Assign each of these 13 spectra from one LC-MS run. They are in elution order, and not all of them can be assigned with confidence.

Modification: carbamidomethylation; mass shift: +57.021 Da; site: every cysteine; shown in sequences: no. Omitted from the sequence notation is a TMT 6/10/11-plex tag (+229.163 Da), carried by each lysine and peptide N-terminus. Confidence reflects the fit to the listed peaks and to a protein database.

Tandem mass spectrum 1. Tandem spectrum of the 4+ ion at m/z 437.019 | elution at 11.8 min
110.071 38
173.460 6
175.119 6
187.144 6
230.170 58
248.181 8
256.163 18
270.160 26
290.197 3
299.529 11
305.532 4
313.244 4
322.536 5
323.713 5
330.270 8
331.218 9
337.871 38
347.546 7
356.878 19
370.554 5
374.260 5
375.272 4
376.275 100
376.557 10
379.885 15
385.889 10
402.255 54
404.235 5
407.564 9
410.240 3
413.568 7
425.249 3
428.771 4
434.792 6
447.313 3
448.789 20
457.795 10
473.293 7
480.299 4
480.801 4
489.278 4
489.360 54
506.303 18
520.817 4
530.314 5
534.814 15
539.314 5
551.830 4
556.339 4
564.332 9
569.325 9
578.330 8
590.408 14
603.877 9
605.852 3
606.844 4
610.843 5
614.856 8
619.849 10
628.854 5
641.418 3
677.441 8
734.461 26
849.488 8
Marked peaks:
imm H	110.07
tag ion	230.17
b3^2	270.16
b4^3	299.53
b1	331.22
b5^3	337.87
b6^3	356.88
a2	374.26
y1	376.28
b7^3	385.89
b2	402.26
y6^2	425.25
b4^2	448.79
int(KN[+0.9840])	473.29
y2	489.36
b5^2	506.30
int(KN[+0.9840]G)	530.31
b6^2	534.81
b3	539.31
b7-H2O^2	569.33
b7^2	578.33
y3	590.41
y7^2	603.88
b8-H2O^2	619.85
b8^2	628.85
y4	677.44
y5	734.46
y6	849.49
Candidate: TAHKN[+0.9840]GSTLK (99%)
Molecular formula: C68[13C]12H136N17[15N]3O22
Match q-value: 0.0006
Species: Homo sapiens
Neutral mass: 1744.047 Da
Order taken from the database: none

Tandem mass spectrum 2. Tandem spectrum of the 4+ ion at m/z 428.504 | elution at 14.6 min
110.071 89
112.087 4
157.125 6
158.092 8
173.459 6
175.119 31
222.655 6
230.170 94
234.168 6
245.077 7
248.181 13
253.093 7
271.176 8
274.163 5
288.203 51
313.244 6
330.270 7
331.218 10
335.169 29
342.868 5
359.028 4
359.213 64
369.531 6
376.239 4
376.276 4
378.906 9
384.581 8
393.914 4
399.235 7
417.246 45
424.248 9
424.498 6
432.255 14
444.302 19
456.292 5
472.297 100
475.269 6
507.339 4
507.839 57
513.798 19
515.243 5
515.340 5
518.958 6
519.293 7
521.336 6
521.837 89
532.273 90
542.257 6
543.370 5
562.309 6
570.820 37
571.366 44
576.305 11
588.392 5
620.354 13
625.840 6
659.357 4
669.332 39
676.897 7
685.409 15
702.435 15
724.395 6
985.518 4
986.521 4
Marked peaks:
imm H	110.07
imm R-NH3	112.09
y1-NH3	158.09
y1	175.12
tag ion	230.17
int(N[+0.9840]E)	245.08
int(HN[+0.9840])	253.09
y2-NH3	271.18
y2	288.20
a1	331.22
y5^2	335.17
y6^3	342.87
b1	359.21
b6^3	393.91
y3-H2O	399.24
y3	417.25
parent-NH3^4	424.25
parent-NH3^4+i	424.50
b7^3	432.26
a2	444.30
b2	472.30
b8^3	475.27
y6^2	513.80
y4-NH3	515.24
b5^2	521.84
y4	532.27
a3	543.37
y7-NH3^2	562.31
y7^2	570.82
b3	571.37
y8^2	620.35
y5	669.33
y9^2	676.90
b4	685.41
int(NKHN[+0.9840])	724.40
Candidate: EIVNKHN[+0.9840]ELR (99%)
Molecular formula: C69[13C]8H129N19[15N]2O22
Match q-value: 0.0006
Neutral mass: 1709.987 Da
Order taken from the database: none

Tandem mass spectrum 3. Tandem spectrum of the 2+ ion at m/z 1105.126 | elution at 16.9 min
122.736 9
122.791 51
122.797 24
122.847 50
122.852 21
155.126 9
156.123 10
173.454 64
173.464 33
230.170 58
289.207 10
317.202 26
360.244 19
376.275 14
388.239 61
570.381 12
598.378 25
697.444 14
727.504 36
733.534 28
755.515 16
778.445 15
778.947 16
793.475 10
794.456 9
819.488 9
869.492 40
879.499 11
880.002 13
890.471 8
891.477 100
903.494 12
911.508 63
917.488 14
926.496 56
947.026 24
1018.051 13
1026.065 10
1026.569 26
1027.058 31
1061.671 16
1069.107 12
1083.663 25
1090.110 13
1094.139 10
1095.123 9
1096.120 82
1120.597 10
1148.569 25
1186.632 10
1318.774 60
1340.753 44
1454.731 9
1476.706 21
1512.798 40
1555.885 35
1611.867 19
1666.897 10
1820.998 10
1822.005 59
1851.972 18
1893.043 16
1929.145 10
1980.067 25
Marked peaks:
tag ion	230.17
a1	289.21
b1	317.20
a2	360.24
y1	376.28
b2	388.24
a4	570.38
b4	598.38
b5	697.44
y2	733.53
b7	891.48
y12^2	911.51
b13^2	917.49
y13^2	947.03
y5	1061.67
parent-H2O^2	1096.12
b9	1148.57
y7	1318.77
b12	1476.71
y9	1512.80
y10	1611.87
y12	1822.01
y13	1893.04
Candidate: SAPIVGDQEQAEKK with a sodium ion in place of a proton (+21.982 Da) (unlocalised) (90%)
Species: Homo sapiens
Neutral mass: 2208.237 Da

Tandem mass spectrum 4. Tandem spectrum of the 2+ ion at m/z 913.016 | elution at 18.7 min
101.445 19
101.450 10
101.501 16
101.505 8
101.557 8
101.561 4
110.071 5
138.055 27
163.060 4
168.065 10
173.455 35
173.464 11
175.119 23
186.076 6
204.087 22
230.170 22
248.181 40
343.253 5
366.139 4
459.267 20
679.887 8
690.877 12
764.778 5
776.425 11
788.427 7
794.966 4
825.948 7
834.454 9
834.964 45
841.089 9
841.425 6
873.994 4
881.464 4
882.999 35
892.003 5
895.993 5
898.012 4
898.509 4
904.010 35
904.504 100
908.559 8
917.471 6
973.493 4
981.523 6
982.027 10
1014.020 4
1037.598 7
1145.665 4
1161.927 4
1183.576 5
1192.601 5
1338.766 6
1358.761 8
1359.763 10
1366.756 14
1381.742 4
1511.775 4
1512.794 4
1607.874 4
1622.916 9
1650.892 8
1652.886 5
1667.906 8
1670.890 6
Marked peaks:
y1	175.12
tag ion	230.17
b1	343.25
y4	459.27
b10^2	776.43
y7	788.43
b11^2	825.95
parent-H2O^2	904.01
parent-NH3^2	904.50
b4	908.56
y8	917.47
b5	1037.60
a8	1338.77
b8	1366.76
a11	1622.92
b11	1650.89
Candidate: IKGEELSEANVR, carrying a sodium ion in place of a proton (+21.982 Da) at an undetermined site (90%)
Species: Homo sapiens
Neutral mass: 1824.017 Da

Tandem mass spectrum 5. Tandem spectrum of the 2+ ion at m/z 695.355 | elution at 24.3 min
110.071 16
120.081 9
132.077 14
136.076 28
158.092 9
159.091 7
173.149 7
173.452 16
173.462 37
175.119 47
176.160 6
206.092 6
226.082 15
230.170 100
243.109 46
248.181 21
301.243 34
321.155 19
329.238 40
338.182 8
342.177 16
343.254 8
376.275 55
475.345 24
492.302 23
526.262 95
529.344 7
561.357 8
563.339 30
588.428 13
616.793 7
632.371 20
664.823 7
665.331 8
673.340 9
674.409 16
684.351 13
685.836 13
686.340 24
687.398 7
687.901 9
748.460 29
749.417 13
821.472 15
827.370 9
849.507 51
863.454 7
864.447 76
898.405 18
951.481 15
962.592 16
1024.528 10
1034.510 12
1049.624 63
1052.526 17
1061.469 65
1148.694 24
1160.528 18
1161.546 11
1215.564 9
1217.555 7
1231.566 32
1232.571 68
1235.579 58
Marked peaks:
imm Y	136.08
y1-NH3	158.09
imm W	159.09
y1	175.12
tag ion	230.17
a1	301.24
y2-NH3	321.16
b1	329.24
y2	338.18
b2	492.30
y4	526.26
b3	563.34
b4	749.42
y6	827.37
b5	864.45
y7	898.41
b6	951.48
a7	1024.53
b7-H2O	1034.51
b7	1052.53
y8	1061.47
Candidate: VYAWDSTYR (99%)
Molecular formula: C62[13C]4H93N14[15N]O18
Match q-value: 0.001
Species: Homo sapiens
Neutral mass: 1388.695 Da
Order taken from the database: none

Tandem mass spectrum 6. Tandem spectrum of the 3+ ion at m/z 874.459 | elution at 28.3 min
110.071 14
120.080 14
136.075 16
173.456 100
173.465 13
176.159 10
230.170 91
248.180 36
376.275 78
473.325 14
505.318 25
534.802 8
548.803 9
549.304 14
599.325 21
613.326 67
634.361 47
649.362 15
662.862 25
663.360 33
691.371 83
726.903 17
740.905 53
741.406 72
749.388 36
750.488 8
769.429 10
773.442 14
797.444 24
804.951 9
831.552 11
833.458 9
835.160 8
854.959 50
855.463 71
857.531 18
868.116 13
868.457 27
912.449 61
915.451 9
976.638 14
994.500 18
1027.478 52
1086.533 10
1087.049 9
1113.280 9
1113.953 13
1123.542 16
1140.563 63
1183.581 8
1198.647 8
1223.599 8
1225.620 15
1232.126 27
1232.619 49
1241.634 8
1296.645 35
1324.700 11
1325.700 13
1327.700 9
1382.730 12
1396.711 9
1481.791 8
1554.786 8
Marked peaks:
imm Y	136.08
tag ion	230.17
y1	376.28
y2	505.32
b4^2	548.80
b4^2+i	549.30
b5^2	613.33
y3	634.36
b6^2	662.86
b6^2+i	663.36
b7^2	691.37
b8^2	740.91
b8^2+i	741.41
y4	749.39
b2	750.49
b9^2	797.44
b10^2	854.96
b10^2+i	855.46
parent-H2O^3	868.12
parent-H2O^3+i	868.46
y5	912.45
y6	1027.48
y7-NH3	1123.54
y7	1140.56
y9	1296.65
b6	1324.70
b6+i	1325.70
Candidate: YKWCEVGVLDYDEEK at M+1 (99%)
Molecular formula: C111[13C]12H185N22[15N]3O35S
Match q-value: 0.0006
Species: Homo sapiens
Neutral mass: 2620.355 Da (M+1 peak)
Order taken from the database: Y1-K2, W3-C4

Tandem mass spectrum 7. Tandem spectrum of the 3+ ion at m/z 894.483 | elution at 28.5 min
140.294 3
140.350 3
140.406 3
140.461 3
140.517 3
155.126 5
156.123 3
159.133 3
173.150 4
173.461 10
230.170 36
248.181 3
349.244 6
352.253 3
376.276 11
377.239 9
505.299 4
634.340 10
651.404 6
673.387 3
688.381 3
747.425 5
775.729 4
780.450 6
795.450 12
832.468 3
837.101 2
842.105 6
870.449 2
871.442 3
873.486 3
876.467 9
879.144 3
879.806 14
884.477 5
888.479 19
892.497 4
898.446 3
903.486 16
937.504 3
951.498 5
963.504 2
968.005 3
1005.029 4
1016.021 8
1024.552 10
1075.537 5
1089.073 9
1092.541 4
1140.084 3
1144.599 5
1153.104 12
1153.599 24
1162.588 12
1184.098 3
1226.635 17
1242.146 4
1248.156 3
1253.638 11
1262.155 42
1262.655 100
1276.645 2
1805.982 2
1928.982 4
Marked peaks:
tag ion	230.17
a1	349.24
y1	376.28
b1	377.24
b2	505.30
b3	634.34
y3	651.40
y7^2	688.38
b4	747.43
y4	780.45
y9^2	795.45
b10^2	832.47
b5	876.47
parent-H2O^3	888.48
y11^2	903.49
b12^2	951.50
b6	963.50
y12^2	968.01
b13^2	1016.02
y13^2	1024.55
y14^2	1089.07
b7	1092.54
y15^2	1153.10
y15^2+i	1153.60
y11	1805.98
Candidate: FQELESETLKSEEFQK, carrying a sodium ion in place of a proton (+21.982 Da) at an undetermined site (90%)
Species: Homo sapiens
Neutral mass: 2680.427 Da

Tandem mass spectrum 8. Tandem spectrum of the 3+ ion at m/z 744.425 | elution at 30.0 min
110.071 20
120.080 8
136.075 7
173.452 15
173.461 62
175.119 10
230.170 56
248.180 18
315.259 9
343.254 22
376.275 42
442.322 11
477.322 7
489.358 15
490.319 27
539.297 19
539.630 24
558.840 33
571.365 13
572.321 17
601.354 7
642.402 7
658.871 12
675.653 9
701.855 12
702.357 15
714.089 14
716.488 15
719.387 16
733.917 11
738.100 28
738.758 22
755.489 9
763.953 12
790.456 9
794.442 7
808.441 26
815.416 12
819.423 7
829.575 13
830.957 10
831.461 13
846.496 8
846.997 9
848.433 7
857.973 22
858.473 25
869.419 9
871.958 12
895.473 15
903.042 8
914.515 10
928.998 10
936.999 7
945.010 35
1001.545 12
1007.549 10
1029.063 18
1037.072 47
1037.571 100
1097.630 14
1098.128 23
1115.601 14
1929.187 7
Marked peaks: nothing assigned
Candidate: no peptide assigned
Neutral mass: 2230.253 Da

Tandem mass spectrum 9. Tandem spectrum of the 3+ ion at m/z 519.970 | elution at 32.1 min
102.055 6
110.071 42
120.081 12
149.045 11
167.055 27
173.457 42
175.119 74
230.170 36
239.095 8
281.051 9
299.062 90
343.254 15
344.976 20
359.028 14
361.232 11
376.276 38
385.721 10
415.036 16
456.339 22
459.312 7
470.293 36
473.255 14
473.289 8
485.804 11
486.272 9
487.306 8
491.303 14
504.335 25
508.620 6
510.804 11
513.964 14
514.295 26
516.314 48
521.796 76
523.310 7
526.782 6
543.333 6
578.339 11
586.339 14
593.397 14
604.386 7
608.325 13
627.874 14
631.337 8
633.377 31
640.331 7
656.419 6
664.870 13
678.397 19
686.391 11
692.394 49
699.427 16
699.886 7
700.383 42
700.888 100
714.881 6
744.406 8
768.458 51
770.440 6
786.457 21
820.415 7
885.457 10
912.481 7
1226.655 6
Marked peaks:
imm E	102.06
imm H	110.07
y1	175.12
tag ion	230.17
b1	343.25
b4^2	361.23
b2	456.34
parent-H2O^3	513.96
parent-NH3^3	514.30
y4	516.31
b7^2	521.80
b8^2	578.34
b3	593.40
y10^2	608.33
b9^2	627.87
b10^2	692.39
y7-NH3	820.42
Candidate: LLHQLADLVER with a sodium ion in place of a proton (+21.982 Da) (unlocalised) (90%)
Species: Homo sapiens
Neutral mass: 1556.888 Da

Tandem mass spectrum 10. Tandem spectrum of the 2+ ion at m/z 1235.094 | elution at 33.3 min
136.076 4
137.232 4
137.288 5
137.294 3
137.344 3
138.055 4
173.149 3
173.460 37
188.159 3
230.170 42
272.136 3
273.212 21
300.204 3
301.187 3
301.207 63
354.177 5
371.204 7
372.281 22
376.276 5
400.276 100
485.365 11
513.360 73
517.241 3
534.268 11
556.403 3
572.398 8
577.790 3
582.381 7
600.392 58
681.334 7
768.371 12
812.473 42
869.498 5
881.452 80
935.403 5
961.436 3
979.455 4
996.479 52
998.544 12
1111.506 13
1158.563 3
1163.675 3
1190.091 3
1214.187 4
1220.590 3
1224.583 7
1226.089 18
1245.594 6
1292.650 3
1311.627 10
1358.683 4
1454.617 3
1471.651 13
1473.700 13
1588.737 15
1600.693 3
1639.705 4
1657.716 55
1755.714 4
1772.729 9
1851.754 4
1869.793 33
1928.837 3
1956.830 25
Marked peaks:
imm Y	136.08
tag ion	230.17
y2	272.14
a1	273.21
b1	301.21
y3-NH3	354.18
y3	371.20
a2	372.28
b2	400.28
a3	485.37
b3	513.36
y4-NH3	517.24
y4	534.27
a4	572.40
b4-H2O	582.38
b4	600.39
y5	681.33
y6	768.37
b6	812.47
b7	869.50
y7	881.45
y16^2	935.40
y8-NH3	979.46
y8	996.48
b8	998.54
y9	1111.51
b9	1158.56
y10	1224.58
parent-H2O^2	1226.09
b10	1245.59
y11	1311.63
b11	1358.68
y12-NH3	1454.62
y12	1471.65
b12	1473.70
b13	1588.74
y13	1600.69
y14-H2O	1639.71
y14	1657.72
y15-NH3	1755.71
y15	1772.73
y16	1869.79
y17	1956.83
Candidate: AVISPDGECSIDDLSFYVN[-17.0265]R (70%)
Neutral mass: 2468.173 Da

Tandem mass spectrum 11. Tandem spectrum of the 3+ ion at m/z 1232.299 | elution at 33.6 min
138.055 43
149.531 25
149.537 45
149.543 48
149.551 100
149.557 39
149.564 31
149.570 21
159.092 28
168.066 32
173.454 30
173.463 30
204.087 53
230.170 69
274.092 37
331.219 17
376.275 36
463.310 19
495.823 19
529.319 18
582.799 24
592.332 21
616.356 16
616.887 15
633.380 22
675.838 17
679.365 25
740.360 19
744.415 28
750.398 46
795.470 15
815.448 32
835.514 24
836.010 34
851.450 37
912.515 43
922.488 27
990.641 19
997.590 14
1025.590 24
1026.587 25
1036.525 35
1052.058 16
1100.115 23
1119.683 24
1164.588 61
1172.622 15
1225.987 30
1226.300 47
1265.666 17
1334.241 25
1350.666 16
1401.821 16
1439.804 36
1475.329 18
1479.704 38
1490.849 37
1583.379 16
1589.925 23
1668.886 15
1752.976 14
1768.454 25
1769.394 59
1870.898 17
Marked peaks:
imm W	159.09
tag ion	230.17
b1	331.22
y1	376.28
y4^2	495.82
b3	592.33
y3-NH3	616.36
y6^2	616.89
y3	633.38
b4	679.37
int(EKQE)	744.42
b5	750.40
y9^2	795.47
b6	851.45
y11^2	912.52
b7	922.49
y4	990.64
b8	1036.53
y5	1119.68
b9	1164.59
y15^2	1172.62
parent-NH3^3	1226.30
y16^2	1265.67
b10	1350.67
b11	1479.70
y8	1490.85
y9	1589.93
y10	1752.98
b14	1870.90
Candidate: TNFSATANQWEIYDAYVEELEKQEK at M+1 (99%)
Molecular formula: C158[13C]12H256N35[15N]3O53
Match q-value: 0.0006
Species: Homo sapiens
Neutral mass: 3693.875 Da (M+1 peak)
Order taken from the database: N2-F3, I12-D14, Q23-E24

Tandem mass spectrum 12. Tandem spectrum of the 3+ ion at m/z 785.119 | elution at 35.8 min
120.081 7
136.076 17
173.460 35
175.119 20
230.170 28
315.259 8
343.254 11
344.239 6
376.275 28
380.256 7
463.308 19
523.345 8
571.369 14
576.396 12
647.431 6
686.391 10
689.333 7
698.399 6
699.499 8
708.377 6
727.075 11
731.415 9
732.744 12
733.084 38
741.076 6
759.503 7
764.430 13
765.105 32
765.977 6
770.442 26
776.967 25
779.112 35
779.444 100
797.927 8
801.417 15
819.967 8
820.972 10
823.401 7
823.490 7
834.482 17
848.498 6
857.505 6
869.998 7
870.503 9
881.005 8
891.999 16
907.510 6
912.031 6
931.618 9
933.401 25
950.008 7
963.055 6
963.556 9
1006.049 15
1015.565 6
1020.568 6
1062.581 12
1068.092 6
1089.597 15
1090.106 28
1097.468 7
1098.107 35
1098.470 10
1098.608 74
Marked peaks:
y1	175.12
tag ion	230.17
a1	315.26
b1	343.25
y4^2	380.26
b3	571.37
b4	686.39
y4	759.50
y11^2	776.97
parent-H2O^3	779.11
parent-NH3^3	779.44
b5	801.42
y12^2	834.48
y13^2	892.00
y15^2	1006.05
b7	1015.57
b15^2	1090.11
Candidate: ILDDDTIITTLENLKR, carrying a sodium ion in place of a proton (+21.982 Da) at an undetermined site (40%)
Neutral mass: 2352.335 Da

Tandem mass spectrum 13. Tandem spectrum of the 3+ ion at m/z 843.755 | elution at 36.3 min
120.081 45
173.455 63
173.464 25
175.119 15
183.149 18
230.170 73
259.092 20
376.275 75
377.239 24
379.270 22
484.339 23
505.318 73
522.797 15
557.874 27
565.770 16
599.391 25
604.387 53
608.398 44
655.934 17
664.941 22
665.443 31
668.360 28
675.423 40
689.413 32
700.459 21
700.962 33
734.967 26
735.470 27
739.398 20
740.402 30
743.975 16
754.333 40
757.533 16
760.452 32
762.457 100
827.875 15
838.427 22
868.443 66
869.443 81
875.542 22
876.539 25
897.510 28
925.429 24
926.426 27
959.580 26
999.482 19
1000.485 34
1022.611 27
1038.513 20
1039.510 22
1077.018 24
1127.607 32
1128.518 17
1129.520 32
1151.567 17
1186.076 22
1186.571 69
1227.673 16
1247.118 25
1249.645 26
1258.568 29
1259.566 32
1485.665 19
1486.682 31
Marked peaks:
imm F	120.08
tag ion	230.17
y1	376.28
b1	377.24
y2	505.32
y3	604.39
b3	668.36
y4	675.42
b4	739.40
y5	762.46
b5	868.44
y6	875.54
y6+i	876.54
b6	999.48
y7	1022.61
y16^2	1077.02
b7	1128.52
Candidate: FYQAEMEELDFISAVEK, carrying a sodium ion in place of a proton (+21.982 Da) at an undetermined site (90%)
Species: Homo sapiens
Neutral mass: 2528.243 Da

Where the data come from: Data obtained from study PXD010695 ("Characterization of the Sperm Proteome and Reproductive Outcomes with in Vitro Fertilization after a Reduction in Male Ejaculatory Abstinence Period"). The specimen is from Homo sapiens. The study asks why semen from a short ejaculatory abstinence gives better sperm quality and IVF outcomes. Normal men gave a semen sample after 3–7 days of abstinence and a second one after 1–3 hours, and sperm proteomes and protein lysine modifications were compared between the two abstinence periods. Conditions of this sample: material: sperm from semen; clinical group: normal. For digestion, trypsin was used. The instrument was Orbitrap Fusion, and the fragmentation method was HCD.